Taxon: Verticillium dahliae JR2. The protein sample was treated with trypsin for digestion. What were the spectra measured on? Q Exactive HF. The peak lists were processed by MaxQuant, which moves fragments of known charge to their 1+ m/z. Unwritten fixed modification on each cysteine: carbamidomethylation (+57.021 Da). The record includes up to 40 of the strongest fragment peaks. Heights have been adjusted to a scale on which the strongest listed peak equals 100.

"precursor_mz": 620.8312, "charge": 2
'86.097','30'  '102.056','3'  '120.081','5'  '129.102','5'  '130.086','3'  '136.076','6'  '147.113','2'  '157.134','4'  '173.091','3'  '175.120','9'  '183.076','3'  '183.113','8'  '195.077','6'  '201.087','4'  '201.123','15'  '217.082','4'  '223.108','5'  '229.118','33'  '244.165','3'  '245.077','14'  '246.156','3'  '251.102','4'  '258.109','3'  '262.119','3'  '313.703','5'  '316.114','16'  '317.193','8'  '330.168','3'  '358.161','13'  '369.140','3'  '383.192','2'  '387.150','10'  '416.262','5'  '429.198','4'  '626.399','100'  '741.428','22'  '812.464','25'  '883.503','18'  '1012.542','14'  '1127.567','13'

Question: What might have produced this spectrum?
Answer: IDEAADPLVAAR - high, 99%

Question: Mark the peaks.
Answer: y1 = 175.120 | y2 = 246.156 | y3 = 317.193 | y4 = 416.262 | y6 = 626.399 | y6 2+ = 313.703 | y7 = 741.428 | y8 = 812.464 | y9 = 883.503 | y10 = 1012.542 | y11 = 1127.567 | b2 = 229.118 | b3 = 358.161 | b4 = 429.198 | a2 = 201.123 | a3 = 330.168 | internal-EA-CO = 173.091 | internal-EA-H2O = 183.076 | internal-EA = 201.087 | internal-DE-CO = 217.082 | internal-DE = 245.077 | internal-AAD = 258.109 | internal-DEA = 316.114 | internal-DEAA = 387.150 | imm L/I = 86.097 | imm E = 102.056

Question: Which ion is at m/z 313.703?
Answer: Ion y6 2+ is the peak at m/z 313.703: the last 6 residues (PLVAAR), charge 2+.

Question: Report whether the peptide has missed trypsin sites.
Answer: There are none.

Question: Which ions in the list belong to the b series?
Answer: b2, b3 and b4.

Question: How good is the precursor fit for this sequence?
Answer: The error is +1.6 ppm, given a calculated m/z of 620.8302.